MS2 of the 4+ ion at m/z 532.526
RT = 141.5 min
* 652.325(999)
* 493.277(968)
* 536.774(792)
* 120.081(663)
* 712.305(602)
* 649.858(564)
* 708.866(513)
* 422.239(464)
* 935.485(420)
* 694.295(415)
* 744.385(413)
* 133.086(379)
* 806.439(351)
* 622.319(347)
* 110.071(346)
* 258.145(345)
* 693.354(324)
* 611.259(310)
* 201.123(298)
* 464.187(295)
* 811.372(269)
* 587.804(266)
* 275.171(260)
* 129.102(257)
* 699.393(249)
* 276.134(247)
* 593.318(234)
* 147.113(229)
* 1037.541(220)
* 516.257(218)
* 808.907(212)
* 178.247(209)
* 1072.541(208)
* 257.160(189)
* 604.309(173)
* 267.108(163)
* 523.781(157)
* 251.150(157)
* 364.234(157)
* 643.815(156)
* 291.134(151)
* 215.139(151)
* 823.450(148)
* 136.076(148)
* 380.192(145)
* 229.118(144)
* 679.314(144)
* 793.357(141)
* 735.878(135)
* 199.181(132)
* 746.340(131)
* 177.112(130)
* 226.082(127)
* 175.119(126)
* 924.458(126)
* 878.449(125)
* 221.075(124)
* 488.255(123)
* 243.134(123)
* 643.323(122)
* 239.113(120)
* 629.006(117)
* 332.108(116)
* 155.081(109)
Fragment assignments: b11-H2O++ at 652.325; y4+ at 493.277; y9++ at 536.774; immonium F at 120.081; b6-H2O+ at 712.305; y11++ at 649.858; b12-H2O++ at 708.866; y3+ at 422.239; y8+ at 935.485; b13-H2O++ at 744.385; y7+ at 806.439; y5+ at 622.319; immonium H at 110.071; y2-NH3+ at 258.145; y6+ at 693.354; b5-H2O+ at 611.259; int TV at 201.123; b4-H2O+ at 464.187; b7-H2O+ at 811.372; b10-H2O++ at 587.804; y2+ at 275.171; y1-H2O+ at 129.102; y12++ at 699.393; int FQ at 276.134; y10++ at 593.318; y1+ at 147.113; b9-H2O+ at 1037.541; b14-H2O++ at 808.907; y9+ at 1072.541; y2-H2O+ at 257.160; y5-H2O+ at 604.309; int HE at 267.108; int IH at 251.150; int LIH at 364.234; int EL-CO at 215.139; y14++ at 823.450; int IHE at 380.192; b2-H2O+ at 226.082; b8-H2O+ at 924.458; int EL at 243.134; int TH at 239.113
ID: ENTHFTVLIHELAEAFQK 0.99
Modifications: none | Formula: C97H147N25O29 | Explained intensity: 78% | Bonds covered: 13 of 17 | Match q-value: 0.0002 | From protein: Chitinase-3-like protein 2 (CHI3L2, Q15782) | Location: 151-168 | Species: Homo sapiens

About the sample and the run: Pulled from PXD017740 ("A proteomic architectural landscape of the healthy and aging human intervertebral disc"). Taxon: Homo sapiens. Sample conditions: material: intervertebral disc; extract: 4M guanidine hydrochloride extract, tryptic peptides; fraction: high pH reversed-phase fraction 2. Proteins were subjected to digestion with trypsin. Spectra from Orbitrap Fusion Lumos, fragmentation method HCD.